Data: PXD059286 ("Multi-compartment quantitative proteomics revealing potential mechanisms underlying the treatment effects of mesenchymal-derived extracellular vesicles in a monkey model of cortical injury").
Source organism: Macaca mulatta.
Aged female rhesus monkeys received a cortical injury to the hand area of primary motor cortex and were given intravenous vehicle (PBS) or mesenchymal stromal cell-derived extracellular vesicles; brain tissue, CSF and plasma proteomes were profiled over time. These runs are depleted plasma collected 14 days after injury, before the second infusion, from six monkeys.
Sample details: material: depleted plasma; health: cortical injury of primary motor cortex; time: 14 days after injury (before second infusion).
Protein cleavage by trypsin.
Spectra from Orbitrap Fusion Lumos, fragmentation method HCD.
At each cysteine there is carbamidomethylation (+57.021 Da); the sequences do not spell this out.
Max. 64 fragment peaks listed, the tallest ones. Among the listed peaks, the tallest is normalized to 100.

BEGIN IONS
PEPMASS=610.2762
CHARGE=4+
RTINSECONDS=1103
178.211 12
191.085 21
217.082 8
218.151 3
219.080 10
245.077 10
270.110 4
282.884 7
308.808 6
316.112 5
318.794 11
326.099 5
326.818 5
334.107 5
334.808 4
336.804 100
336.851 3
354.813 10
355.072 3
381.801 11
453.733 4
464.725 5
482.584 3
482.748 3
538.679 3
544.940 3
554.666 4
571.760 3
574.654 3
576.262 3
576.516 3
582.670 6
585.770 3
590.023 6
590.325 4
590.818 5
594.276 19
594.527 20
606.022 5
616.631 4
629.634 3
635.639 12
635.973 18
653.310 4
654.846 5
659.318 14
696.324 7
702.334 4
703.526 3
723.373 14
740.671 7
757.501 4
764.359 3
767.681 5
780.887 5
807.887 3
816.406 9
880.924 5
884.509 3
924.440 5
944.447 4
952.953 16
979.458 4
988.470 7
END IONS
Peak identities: 218.151 = y2, 884.509 = y8, 590.325 = y11++, 654.846 = y12++, 723.373 = y13++, 482.584 = y13+++, 780.887 = y14++, 816.406 = y15++, 880.924 = y16++, 924.440 = y17++, 616.631 = y17+++, 952.953 = y18++, 635.639 = y18+++, 988.470 = y19++, 659.318 = y19+++, 702.334 = y20+++, 740.671 = y21+++, 764.359 = y22+++, 219.080 = b2, 334.107 = b3, 807.887 = y15-NH3++, 944.447 = y18-NH3++, 979.458 = y19-H2O++, 270.110 = b3-CH4SO, 191.085 = a2, 594.276 = prec-CH4SO++++, 606.022 = prec-NH3++++, 316.112 = internal ADE, 594.527 = prec-CH4SO++++ isotope, 635.973 = y18+++ isotope
Best hit: M(ox)ADEAGSEADHEGTHSTKRGHAK
ID confidence: 99%
PTMs: oxidation on M1
Molecular formula: C96H152N34O39S
Theoretical neutral mass: 2437.0677 Da
Matched intensity: 47%
Cleavages seen: 14 of 22
Neutral mass: 2437.076 Da
Order not shown by the fragments: G13-H15, S16-H21, A22-K23